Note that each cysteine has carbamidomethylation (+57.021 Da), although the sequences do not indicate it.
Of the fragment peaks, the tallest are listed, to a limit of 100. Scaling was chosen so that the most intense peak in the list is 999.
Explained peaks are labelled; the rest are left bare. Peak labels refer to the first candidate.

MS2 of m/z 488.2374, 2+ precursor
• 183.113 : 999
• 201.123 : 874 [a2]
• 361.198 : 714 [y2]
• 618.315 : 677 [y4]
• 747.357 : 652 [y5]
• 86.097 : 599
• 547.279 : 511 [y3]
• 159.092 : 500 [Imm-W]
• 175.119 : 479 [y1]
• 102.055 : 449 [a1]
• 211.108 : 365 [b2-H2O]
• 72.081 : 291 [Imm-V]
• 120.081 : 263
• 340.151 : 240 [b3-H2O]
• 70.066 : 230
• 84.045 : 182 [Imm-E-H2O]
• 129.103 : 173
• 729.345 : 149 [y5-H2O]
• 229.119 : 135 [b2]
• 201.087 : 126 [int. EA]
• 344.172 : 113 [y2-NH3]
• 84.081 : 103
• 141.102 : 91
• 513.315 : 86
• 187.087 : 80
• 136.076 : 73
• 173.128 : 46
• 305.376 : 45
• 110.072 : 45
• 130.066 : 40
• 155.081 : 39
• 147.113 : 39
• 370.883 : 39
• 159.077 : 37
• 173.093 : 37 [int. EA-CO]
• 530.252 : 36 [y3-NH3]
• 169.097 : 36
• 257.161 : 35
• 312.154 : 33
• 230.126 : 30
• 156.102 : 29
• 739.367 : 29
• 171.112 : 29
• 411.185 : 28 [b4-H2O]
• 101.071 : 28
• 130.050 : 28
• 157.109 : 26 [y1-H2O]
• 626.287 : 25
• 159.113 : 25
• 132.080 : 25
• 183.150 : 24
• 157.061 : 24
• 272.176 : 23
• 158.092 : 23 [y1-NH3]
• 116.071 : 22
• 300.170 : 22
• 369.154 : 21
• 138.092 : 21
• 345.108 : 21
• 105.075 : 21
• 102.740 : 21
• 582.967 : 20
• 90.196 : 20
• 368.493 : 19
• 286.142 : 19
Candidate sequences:
1) EVEAWWR - 0.99
Modifications: none
Molecular formula: C46H62N12O12
Share of listed intensity explained: 64%
Cleavages seen: 5 of 6

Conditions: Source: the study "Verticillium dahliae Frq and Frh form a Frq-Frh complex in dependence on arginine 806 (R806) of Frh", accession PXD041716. The material is from Verticillium dahliae JR2. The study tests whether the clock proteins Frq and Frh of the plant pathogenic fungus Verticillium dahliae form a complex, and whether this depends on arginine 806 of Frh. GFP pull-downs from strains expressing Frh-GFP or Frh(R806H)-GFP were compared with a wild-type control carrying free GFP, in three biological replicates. The sample: strain: JR2; material: mycelium; medium: simulated xylem medium; time: 2 days; extract: GFP pull-down eluate. Proteins were subjected to digestion with trypsin. Spectra were acquired on Q Exactive HF. Where isotope peaks gave a fragment's charge, it was converted to its singly charged m/z.